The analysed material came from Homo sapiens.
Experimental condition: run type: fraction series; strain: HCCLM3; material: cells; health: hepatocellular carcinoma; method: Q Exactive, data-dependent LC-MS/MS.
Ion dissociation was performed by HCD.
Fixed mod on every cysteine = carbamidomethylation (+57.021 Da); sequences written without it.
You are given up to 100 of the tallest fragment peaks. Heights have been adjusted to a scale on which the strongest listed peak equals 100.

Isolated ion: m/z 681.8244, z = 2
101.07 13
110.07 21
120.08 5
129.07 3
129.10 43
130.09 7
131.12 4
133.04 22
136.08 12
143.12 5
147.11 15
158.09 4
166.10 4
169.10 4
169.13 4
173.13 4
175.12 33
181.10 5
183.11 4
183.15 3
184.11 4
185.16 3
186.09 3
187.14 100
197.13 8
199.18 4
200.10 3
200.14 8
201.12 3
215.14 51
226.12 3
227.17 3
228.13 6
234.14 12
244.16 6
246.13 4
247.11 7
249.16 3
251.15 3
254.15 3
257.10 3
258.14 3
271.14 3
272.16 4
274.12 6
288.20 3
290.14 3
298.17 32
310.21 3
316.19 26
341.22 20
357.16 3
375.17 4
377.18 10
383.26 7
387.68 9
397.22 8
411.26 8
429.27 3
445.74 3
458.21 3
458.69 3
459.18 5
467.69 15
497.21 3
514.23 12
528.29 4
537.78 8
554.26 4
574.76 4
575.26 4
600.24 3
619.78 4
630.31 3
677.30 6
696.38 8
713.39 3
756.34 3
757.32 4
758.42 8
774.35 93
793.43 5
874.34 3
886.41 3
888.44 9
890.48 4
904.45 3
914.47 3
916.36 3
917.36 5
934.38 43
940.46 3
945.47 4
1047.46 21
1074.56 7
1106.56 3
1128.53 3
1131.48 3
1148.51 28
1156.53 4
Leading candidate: TLTLCPYHSDR
Confidence: 0.99
Modified residues: only the fixed ones; Calculated monoisotopic mass: 1361.6398 Da; Share of listed intensity explained: 64%; Species: Homo sapiens; Order not fixed by the main ion series: T1-L2
Fragment assignments: 187.14 is a(2)+ | 774.35 is y(6)+ | 215.14 is b(2)+ | 934.38 is y(7)+ | 175.12 is y(1)+ | 298.17 is b(3)-H2O+ | 1148.51 is y(9)+ | 316.19 is b(3)+ | 133.04 is immonium C(cam) | 110.07 is immonium H | 1047.46 is y(8)+ | 467.69 is y(7)++ | 514.23 is y(4)+ | 136.08 is immonium Y | 377.18 is y(3)+ | 387.68 is y(6)++ | 197.13 is b(2)-H2O+ | 411.26 is b(4)-H2O+ | 677.30 is y(5)+ | 274.12 is LC internal | 459.18 is y(7)-NH3++ | 917.36 is y(7)-NH3+ | 246.13 is LC-CO internal | 757.32 is y(6)-NH3+ | 575.26 is y(9)++ isotope | 574.76 is y(9)++ | 375.17 is TLC internal | 158.09 is y(1)-NH3+ | 429.27 is b(4)+ | 916.36 is y(7)-H2O+ | 600.24 is PYHSD internal | 1131.48 is y(9)-NH3+ | 290.14 is y(2)+ | 357.16 is TLC-H2O internal | 497.21 is y(4)-NH3+ | 458.69 is y(7)-H2O++ | 756.34 is y(6)-H2O+